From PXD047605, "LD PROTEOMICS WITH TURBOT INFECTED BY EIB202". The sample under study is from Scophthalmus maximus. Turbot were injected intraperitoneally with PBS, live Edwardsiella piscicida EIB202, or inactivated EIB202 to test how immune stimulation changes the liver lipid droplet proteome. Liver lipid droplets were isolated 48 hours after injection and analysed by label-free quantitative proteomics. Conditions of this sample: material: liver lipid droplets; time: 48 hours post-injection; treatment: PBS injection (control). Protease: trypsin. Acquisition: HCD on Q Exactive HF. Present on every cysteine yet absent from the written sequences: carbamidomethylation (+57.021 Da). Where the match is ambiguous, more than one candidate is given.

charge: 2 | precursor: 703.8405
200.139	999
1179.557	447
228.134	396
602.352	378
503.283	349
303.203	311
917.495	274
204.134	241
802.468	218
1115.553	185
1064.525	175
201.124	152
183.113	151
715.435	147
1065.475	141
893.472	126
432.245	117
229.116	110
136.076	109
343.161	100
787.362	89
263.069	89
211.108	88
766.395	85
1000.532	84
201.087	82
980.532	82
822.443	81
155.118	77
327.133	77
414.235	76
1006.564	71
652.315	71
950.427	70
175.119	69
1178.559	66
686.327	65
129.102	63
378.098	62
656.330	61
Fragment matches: none made
ID: unassigned
Measured neutral mass: 1405.666 Da